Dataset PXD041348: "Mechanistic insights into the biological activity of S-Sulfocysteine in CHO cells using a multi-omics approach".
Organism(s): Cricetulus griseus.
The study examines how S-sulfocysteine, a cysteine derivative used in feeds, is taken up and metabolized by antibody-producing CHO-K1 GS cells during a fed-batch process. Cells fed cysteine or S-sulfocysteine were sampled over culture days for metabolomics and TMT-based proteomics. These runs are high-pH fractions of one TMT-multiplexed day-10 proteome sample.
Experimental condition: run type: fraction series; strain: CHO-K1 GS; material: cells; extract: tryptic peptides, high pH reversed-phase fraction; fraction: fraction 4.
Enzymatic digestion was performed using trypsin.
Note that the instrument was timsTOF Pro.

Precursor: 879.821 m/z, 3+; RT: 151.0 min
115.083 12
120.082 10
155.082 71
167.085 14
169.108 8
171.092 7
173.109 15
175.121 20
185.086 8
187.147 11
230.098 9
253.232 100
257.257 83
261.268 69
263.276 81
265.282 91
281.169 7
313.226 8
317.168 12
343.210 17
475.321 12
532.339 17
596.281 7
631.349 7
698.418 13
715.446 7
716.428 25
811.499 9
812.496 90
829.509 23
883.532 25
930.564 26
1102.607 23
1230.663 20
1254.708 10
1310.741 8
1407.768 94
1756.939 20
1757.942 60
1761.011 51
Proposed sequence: [+304.2071]-GLGPSLTGDQPGPC[+57.0215]LAPGLLGSIR - 99%
Modifications: a TMTpro tag on the N-terminus and carbamidomethylation on C14
Calculated mass: 2636.4281 Da
Share of listed intensity explained: 34%
Source protein: Bcl2-associated agonist of cell death isoform X2 (Bad, A0A9J7JHZ6)
Residues: 63-86
Protein's organism: Cricetulus griseus
Order not shown by the fragments: G1-L2, P4-S5, G8-D9, G12-L15, G18-I23
Fragment annotation:
y1	175.121
y7	715.446
y8	812.496
y9	883.532
y13	1310.741
y14	1407.768
b2	475.321
b3	532.339
b5	716.428
b6	829.509
b7	930.564
b9	1102.607
b10	1230.663
b5-18	698.418
b6-18	811.499